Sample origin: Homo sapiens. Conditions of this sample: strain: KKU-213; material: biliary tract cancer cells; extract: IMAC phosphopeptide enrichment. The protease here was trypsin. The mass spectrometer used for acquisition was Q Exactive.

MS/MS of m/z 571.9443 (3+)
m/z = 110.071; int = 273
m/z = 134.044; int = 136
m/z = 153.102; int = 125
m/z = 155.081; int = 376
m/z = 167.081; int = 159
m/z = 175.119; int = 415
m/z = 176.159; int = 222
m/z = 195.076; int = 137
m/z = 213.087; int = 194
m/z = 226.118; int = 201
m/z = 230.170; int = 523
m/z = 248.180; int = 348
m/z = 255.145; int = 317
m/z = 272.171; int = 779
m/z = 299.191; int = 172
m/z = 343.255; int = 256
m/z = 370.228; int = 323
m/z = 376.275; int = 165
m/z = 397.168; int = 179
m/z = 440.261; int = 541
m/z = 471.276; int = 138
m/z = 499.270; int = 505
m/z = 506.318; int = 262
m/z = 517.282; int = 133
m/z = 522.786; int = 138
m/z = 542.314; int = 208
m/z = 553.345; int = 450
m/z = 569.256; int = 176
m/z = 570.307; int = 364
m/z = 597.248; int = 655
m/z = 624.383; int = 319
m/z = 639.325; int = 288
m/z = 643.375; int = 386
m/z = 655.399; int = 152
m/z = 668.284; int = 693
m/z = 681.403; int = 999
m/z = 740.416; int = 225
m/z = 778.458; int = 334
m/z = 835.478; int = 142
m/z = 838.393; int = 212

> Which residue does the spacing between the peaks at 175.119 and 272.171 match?
The gap amounts to 97.052; the matching residue is proline (P) at residue mass 97.053.

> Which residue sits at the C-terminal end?
Arginine (R).

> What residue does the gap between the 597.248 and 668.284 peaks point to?
The residue matching the gap of 71.036 is alanine (A), residue mass 71.037.

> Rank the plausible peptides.
[TMT6plex]-S[Phospho]AEALGPGALVS[Phospho]PR
Confidence: firm

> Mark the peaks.
y1 175.119, y2 272.171, b1 397.168, b3 597.248, b4 668.284, b6 838.393, y2-17 255.145, y4-98 440.261, y5-98 553.345, y6-98 624.383, y7-98 681.403, y8-98 778.458, y9-98 835.478, b2-98 370.228, b3-98 499.270, b4-98 570.307, b6-98 740.416, a3 569.256, int GP 155.081, int PGA 226.118, cleaved tag 230.170

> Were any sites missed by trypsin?
None.